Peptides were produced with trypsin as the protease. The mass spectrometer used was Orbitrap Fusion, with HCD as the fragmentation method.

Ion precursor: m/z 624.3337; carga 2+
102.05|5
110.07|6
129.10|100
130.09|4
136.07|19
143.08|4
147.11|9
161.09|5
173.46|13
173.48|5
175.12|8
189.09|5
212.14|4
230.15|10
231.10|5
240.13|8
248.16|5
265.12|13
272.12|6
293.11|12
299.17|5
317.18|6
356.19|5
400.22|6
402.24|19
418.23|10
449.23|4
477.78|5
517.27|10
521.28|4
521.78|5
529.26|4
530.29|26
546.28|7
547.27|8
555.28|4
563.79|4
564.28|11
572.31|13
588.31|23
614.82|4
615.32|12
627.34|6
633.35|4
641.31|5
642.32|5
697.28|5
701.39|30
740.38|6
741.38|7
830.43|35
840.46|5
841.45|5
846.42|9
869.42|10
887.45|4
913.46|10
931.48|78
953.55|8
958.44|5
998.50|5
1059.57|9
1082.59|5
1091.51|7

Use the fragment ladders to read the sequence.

The precursor, m/z 624.3337 with charge state 2+, has neutral mass 1246.653 Da.

The y ions, taken from the C-terminus, build up from water plus a proton (19.018):
y1 175.12: +156.10 = R
y3 402.24: +227.12 = a gap that may be A + R, or L/I + N, or Q + V (this step gives no order)
y4 517.27: +115.03 = D
y5 588.31: +71.04 = A
y6 701.39: +113.08 = L/I
y7 830.43: +129.04 = E
y8 931.48: +101.05 = T
y9 1059.57: +128.09 = K
Intact peptide (MH+) less the final y ion: 188.09 = a gap that may be S + T (this step gives no order)

From the N-terminus, the b series, with one proton (1.007) as its origin:
b2 189.09: +188.08 = a gap that may be S + T (this step gives no order)
b3 317.18: +128.09 = K
b4 418.23: +101.05 = T
b5 547.27: +129.04 = E
b? 846.42: +299.15 = a gap that may be L/I + W (this step gives no order)
Gap between the last b ion and the whole peptide (MH+, less water): 383.23 = an unread stretch

Together the steps give [188.08 Da]KTELAD[227.12 Da]R, with each open stretch written as its mass. Any L could be I.

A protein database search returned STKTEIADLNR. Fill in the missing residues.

Gap 188.08 -> ST (188.080)
Gap 227.12 -> LN (227.127)
Whole peptide: calculated 1246.652 Da, measured 1246.653.

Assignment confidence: 99%
Peak labels:
mz,ion
102.05,immonium E
161.09,a2+
175.12,y1+
189.09,b2+
212.14,TK-H2O internal
230.15,TK internal
231.10,TE internal
299.17,b3-H2O+
317.18,b3+
400.22,b4-H2O+
402.24,y3+
418.23,b4+
517.27,y4+
521.28,y9-H2O++
521.78,y9-NH3++
529.26,b5-H2O+
530.29,y9++
547.27,b5+
588.31,y5+
615.32,precursor-H2O++
701.39,y6+
830.43,y7+
846.42,b8+
913.46,y8-H2O+
931.48,y8+
1059.57,y9+
Likely co-fragmented peptide: YELGRPPANTK (2+), giving y1+ 147.11, y2+ 248.16, b2+ 293.11, y6+ 627.34, y9+ 953.55, b9+ 998.50, y10+ 1082.59